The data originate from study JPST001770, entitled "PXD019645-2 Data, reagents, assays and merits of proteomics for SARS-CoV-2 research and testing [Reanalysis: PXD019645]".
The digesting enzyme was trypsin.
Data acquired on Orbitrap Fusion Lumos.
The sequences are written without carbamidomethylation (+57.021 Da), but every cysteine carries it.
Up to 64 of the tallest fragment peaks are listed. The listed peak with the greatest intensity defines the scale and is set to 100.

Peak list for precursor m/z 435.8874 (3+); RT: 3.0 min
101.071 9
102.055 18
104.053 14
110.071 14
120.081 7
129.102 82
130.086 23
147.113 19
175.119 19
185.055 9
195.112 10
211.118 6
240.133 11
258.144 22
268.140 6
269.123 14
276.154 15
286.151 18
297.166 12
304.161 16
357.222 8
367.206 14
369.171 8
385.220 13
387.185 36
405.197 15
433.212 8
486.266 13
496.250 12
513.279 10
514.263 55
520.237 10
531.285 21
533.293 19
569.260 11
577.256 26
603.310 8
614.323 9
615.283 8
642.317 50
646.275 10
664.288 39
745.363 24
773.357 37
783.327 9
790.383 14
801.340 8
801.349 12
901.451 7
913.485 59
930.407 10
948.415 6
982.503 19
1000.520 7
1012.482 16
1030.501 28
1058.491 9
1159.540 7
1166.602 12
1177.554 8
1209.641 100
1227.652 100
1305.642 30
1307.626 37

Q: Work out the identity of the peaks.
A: 129.10 = y1-H2O+, 514.26 = b4+, 642.32 = b5+, 773.36 = b6+, 387.19 = b6++, 1305.64 = p+, 1030.50 = b8+, 745.36 = a6+, 130.09 = y1-NH3+, 258.14 = y2-H2O+, 147.11 = y1+, 533.29 = y4+, 102.06 = a1+, 286.15 = b2+, 1012.48 = b8-H2O+, 276.15 = y2+, 405.20 = y3+, 104.05 = immonium M, 367.21 = b3-H2O+, 269.12 = b2-NH3+, 385.22 = b3+, 486.27 = a4+, 496.25 = b4-H2O+, 513.28 = RVEQ internal, 614.32 = a5+, 101.07 = immonium Q, 357.22 = a3+, 901.45 = b7+, 1159.54 = b9+, 268.14 = b2-H2O+

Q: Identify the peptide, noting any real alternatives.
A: ERVEQMKEEK, secure, 99%